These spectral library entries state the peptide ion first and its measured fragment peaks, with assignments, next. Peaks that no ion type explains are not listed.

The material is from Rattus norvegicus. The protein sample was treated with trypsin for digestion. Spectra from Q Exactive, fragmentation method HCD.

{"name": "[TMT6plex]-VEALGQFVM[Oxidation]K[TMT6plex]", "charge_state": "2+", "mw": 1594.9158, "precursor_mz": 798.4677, "masses": [120.081,230.170,301.243,329.238,376.275,458.280,459.314,523.312,529.320,642.401,766.466,789.468,827.478,833.505,890.528,974.542,1045.616,1073.615], "heights": [40.0,72.8,9.7,9.2,32.5,19.4,4.8,4.6,9.8,8.9,95.4,100.0,6.0,9.9,16.2,8.0,5.6,6.6], "ann": ["Imm-F","whole tag","a1","b1","y1","b2","y2-CH4SO","y2","b3","b4","parent-CH4SO²⁺","parent-H2O²⁺","b6","y5-CH4SO","y6-CH4SO","b7","a8","b8"]}
P(correct): 99%

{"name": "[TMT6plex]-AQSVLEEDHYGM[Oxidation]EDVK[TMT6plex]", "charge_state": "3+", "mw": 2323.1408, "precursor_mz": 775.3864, "masses": [102.055,110.071,136.075,225.098,230.170,243.133,245.076,253.092,273.134,273.211,301.128,301.207,376.275,382.134,429.267,475.344,487.202,488.301,498.285,516.297,587.371,590.370,597.352,610.805,615.366,619.814,701.344,701.399,719.413,728.449,729.856,802.451,803.371,829.495,857.492,859.471,923.470,986.530,1022.534,1083.542,1086.530,1101.561,1238.609], "heights": [4.5,100.0,7.3,10.2,32.3,4.3,2.8,6.3,5.6,4.5,4.6,10.2,26.2,2.7,8.7,33.2,1.2,1.5,2.9,16.5,7.6,12.1,3.2,3.5,26.9,20.2,2.4,2.3,11.0,21.3,6.4,9.4,1.2,1.5,19.5,38.7,7.4,10.5,19.4,1.5,4.9,61.1,3.6], "ann": ["Imm-E","Imm-H","Imm-Y","internal DH-CO","whole tag","internal LE","internal ED","internal DH","internal HY-CO","a1","internal HY","b1","y1","internal EDH","b2","y2","internal LEED","a3","b3-H2O","b3","a4","y3","b4-H2O","b9-H2O²⁺","b4","b9²⁺","b10²⁺","y4-H2O","y4","b5","b11²⁺","y5-CH4SO","b12²⁺","a6","b6","y6-CH4SO","y6","b7","y7-CH4SO","b8-H2O","y7","b8","b9"]}
P(correct): 99%